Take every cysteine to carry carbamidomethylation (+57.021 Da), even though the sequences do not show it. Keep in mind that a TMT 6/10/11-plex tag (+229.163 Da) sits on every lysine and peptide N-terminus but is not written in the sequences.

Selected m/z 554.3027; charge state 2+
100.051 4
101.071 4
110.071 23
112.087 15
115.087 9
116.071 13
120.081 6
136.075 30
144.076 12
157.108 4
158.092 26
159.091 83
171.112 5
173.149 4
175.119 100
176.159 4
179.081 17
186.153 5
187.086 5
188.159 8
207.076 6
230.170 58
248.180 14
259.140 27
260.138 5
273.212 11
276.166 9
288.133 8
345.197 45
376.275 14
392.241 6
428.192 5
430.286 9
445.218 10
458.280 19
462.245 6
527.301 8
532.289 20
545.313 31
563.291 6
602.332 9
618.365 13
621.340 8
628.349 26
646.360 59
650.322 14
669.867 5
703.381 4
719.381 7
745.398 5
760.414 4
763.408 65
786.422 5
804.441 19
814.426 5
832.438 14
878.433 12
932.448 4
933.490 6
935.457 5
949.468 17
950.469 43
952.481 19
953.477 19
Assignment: DLSTWTR, 99%
Elemental formula: C46[13C]4H79N12[15N]O15
Theoretical neutral mass: 1106.5923 Da
Precursor error: -1.3 ppm
Intensity explained: 64%
Cleavages seen: 6 of 6
Protein: Beta-2-syntrophin (Sntb2, Q61235)
Protein positions: 404-410
Protein's organism: Mus musculus
Precursor neutral mass: 1106.591 Da
Residues whose order the peaks leave open: none
Assigned peaks: 112.087: immonium R-NH3, 157.108: y(1)-H2O, 158.092: y(1)-NH3, 159.091: immonium W, 175.119: y(1), 230.170: tag ion, 259.140: y(2)-NH3, 260.138: internal-TW-CO, 276.166: y(2), 288.133: internal-TW, 345.197: b(1), 430.286: a(2), 445.218: y(3)-NH3, 458.280: b(2), 462.245: y(3), 527.301: b(3)-H2O, 545.313: b(3), 563.291: y(4), 618.365: a(4), 628.349: b(4)-H2O, 646.360: b(4), 650.322: y(5), 745.398: y(6)-H2O, 763.408: y(6), 804.441: a(5), 814.426: b(5)-H2O, 832.438: b(5), 933.490: b(6)

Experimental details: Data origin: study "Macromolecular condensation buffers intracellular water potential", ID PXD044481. The sample is from Mus musculus. Experimental condition: material: primary lung fibroblasts; tmt channels: control, hypoosmotic, hyperosmotic, low temperature, high temperature (duplicates) mixed in one run. Digestion was done with trypsin. Instrument: Q Exactive; fragmentation: HCD.